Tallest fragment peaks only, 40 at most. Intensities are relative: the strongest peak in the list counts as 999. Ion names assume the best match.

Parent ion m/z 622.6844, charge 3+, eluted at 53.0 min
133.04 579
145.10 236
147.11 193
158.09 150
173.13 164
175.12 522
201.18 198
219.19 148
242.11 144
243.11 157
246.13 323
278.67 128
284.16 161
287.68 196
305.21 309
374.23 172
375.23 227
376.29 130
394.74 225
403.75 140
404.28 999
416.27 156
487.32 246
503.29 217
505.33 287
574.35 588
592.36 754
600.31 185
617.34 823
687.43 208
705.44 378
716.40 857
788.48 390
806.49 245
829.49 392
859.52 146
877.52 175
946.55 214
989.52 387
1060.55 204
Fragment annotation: 175.12: y1+, 375.23: y3+, 503.29: y4+, 617.34: y5+, 716.40: y6+, 829.49: y7+, 989.52: y8+, 1060.55: y9+, 404.28: b1+, 505.33: b2+, 592.36: b3+, 705.44: b4+, 806.49: b5+, 877.52: b6+, 158.09: y1-NH3+, 600.31: y5-NH3+, 487.32: b2-H2O+, 574.35: b3-H2O+, 687.43: b4-H2O+, 788.48: b5-H2O+, 859.52: b6-H2O+, 376.29: a1+, 243.11: internal-NQ, 133.04: immonium C(cam), 305.21: tag ion
Likeliest peptide: [iTRAQ8plex]-VTSLTAC[Carbamidomethyl]LVNQSLR
How sure: 0.99
Other possibilities: nothing close
Mods: an iTRAQ 8-plex tag on the N-terminus and carbamidomethylation on C7 | Intensity explained: 77% | Backbone bonds with an ion: 12 of 13 | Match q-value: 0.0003

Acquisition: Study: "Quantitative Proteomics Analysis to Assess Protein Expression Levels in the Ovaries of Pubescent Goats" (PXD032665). The origin of the sample is Capra hircus. Enzymatic digestion was performed using trypsin. The data come from Q Exactive HF.